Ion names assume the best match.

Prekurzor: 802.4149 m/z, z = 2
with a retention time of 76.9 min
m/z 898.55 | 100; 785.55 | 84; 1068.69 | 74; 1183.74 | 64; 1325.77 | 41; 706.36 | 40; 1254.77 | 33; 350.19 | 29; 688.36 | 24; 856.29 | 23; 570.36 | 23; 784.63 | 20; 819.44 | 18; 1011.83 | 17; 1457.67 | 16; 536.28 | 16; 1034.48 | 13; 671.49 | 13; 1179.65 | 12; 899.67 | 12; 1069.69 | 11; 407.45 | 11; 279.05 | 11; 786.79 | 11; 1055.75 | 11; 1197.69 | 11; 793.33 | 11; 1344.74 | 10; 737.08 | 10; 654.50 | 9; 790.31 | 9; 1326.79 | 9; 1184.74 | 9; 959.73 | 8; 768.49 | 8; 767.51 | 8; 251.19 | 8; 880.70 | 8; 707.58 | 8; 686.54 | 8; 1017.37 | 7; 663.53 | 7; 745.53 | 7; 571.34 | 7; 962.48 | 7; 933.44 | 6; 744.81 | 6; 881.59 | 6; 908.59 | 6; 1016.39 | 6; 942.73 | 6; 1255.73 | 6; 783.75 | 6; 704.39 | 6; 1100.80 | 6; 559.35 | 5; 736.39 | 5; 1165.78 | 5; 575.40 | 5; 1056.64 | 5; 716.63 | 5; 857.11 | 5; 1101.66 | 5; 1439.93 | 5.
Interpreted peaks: 407.45 = y3 +FIK; 570.36 = y4 +Y; 671.49 = y5 +T; 785.55 = y6 +N; 898.55 = y7 +I; 1011.83 = y8 +L; 1068.69 = y9 +G; 1183.74 = y10 +D; 1254.77 = y11 +A; 1325.77 = y12 +A; 663.53 = y12 2+; 737.08 = y13 2+ +F; 279.05 = b2 +MF; 350.19 = b3 +A; 536.28 = b5 +AD; 706.36 = b7 +GL; 819.44 = b8 +I; 933.44 = b9 +N; 1034.48 = b10 +T; 1197.69 = b11 +Y; 1344.74 = b12 +F; 1457.67 = b13 +I; 767.51 = y6-H2O; 768.49 = y6-NH3; 1165.78 = y10-H2O; 575.40 = b6-H2O; 688.36 = b7-H2O; 1179.65 = b11-H2O; 251.19 = a2; 654.50 = y5-NH3 or y12-H2O 2+; 793.33 = parent-H2O 2+; 571.34 = y4 13C; 899.67 = y7 13C; 1069.69 = y9 13C; 1184.74 = y10 13C; 1255.73 = y11 13C; 1326.79 = y12 13C
Likeliest peptide: MFAADGLINTYFIK (0.99)
Modified residues: none
Error: +2.3 ppm
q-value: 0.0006
Protein: Maltose/maltodextrin transport system permease protein (SAMN02745229_03143, A0A1M6BE42)
Residues: 281-294
Species: Butyrivibrio fibrisolvens

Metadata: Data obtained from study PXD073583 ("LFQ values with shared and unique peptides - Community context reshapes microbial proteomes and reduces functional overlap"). Sample conditions: medium: YCFA medium. Protein digestion was performed with trypsin. Fragmentation mode: CID. MS2 resolution: low (0.5 m/z tolerance).